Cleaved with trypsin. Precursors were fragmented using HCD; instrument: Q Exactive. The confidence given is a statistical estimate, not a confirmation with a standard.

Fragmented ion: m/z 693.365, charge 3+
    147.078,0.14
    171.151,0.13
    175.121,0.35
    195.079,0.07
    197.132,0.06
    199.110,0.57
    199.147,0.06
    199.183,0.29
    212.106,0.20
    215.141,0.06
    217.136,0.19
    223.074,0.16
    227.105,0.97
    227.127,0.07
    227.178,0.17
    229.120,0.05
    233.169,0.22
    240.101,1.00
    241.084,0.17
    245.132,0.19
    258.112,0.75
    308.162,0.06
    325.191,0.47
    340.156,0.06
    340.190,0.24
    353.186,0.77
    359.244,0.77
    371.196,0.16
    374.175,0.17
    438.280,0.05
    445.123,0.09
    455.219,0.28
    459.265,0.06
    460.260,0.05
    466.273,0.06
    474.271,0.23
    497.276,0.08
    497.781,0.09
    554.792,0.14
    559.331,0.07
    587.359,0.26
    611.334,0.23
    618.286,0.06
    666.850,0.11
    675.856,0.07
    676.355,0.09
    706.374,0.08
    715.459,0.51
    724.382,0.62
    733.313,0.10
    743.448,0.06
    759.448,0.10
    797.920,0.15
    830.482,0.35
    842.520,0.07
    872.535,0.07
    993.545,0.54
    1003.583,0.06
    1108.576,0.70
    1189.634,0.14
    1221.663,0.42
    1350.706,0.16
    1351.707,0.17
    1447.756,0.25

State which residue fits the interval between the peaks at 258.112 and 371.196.
A residue mass of 113.084, that of leucine or isoleucine (L/I), matches the observed gap of 113.084.

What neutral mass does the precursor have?
The m/z less the proton mass (1.00728), all multiplied by 3, is 2077.073 Da.

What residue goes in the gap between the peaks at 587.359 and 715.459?
With a residue mass of 128.095, lysine (K) matches the gap of 128.100.

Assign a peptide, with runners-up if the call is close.
EQIIFPEIDYDKIDALR 99%

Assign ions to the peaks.
175.121 is y1 +R, 359.244 is y3 +AL, 474.271 is y4 +D, 587.359 is y5 +I, 715.459 is y6 +K, 830.482 is y7 +D, 993.545 is y8 +Y, 497.276 is y8(2+), 1108.576 is y9 +D, 554.792 is y9(2+), 1221.663 is y10 +I, 611.334 is y10(2+), 1350.706 is y11 +E, 675.856 is y11(2+), 1447.756 is y12 +P, 724.382 is y12(2+), 797.920 is y13(2+) +F, 258.112 is b2 +EQ, 371.196 is b3 +I, 666.850 is y11-H2O(2+), 240.101 is b2-H2O, 241.084 is b2-NH3, 353.186 is b3-H2O, 466.273 is b4-H2O, 199.110 is internal-PE-CO, 199.183 is internal-II-CO, 217.136 is internal-FP-CO, 227.105 is internal-PE, 227.178 is internal-II, 229.120 is internal-ID, 245.132 is internal-FP, 340.190 is internal-PEI, 374.175 is internal-FPE, 455.219 is internal-PEID, 618.286 is internal-PEIDY, 733.313 is internal-PEIDYD, 497.781 is y8(2+) isotope, 676.355 is y11(2+) isotope, 1351.707 is y11 isotope

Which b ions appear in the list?
b2 and b3.

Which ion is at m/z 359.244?
Assignment for m/z 359.244: y3, i.e. the last 3 residues (ALR), charge 1+.

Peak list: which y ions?
y1, y3, y4, y5, y6, y7, y8, y9, y10, y11, y12 and y13.

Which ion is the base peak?
The ion b2-H2O accounts for m/z 240.101: the first 2 residues (EQ), charge 1+ after loss of water.